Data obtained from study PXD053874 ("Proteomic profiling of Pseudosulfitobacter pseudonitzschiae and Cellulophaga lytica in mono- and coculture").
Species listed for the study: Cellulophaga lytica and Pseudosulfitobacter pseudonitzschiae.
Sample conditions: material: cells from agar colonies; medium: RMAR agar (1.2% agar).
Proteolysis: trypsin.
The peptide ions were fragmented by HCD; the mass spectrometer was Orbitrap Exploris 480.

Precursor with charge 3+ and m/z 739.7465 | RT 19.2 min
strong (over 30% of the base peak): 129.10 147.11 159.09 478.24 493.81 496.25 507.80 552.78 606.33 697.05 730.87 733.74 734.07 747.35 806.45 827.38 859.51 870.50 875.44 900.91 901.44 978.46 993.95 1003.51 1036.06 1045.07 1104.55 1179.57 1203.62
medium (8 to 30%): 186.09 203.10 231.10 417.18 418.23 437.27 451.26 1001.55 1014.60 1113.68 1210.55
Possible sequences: {"KSFDKPVVIVTQKEAEAAEK": 0.99}
Modified residues: none
Formula: C99H165N25O32
Calculated monoisotopic mass: 2216.2052 Da
Explained intensity: 60%
Protein match: Putative aminopeptidase (Celly_0601, F0RAP3)
Observed mass: 2216.218 Da
Stretches of unproven order: F3-D4, P6-V8, E14-E16, A17-E19
Assigned peaks:
ion	m/z
y1-H2O	129.10
y1	147.11
y4	418.23
b8^2	451.26
b9^2	507.80
y10^2	552.78
b5	606.33
y19^3	697.05
precursor-H2O^3	733.74
precursor-NH3^3	734.07
y7	747.35
y15^2	806.45
y16^2	870.50
y8	875.44
y18^2	1001.55
y9	1003.51
b9	1014.60
b19^2	1036.06
y19^2	1045.07
y10	1104.55
b10	1113.68
y11	1203.62